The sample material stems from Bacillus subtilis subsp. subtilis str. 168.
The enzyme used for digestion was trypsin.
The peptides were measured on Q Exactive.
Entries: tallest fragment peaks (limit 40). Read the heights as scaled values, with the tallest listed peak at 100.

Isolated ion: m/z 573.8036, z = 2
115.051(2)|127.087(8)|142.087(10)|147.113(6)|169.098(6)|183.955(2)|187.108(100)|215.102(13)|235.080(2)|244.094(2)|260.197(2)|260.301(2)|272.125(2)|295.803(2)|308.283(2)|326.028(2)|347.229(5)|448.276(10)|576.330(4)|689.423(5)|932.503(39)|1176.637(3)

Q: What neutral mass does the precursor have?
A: 1145.593 Da, obtained as 2 × (m/z − 1.00728).

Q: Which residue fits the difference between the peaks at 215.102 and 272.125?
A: Taking the difference yields 57.023, in agreement with glycine (G), residue mass 57.021.

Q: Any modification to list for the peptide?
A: None.

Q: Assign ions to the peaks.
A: y1 +K = 147.113 | y2 +I = 260.197 | y3 +S = 347.229 | y4 +T = 448.276 | y5 +Q = 576.330 | y6 +L = 689.423 | y9 +GGE = 932.503 | b2 +DV = 215.102 | b3 +G = 272.125 | a2 = 187.108 | GG internal = 115.051 | GGE internal = 244.094

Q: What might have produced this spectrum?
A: DVGGELQTSIK, 0.99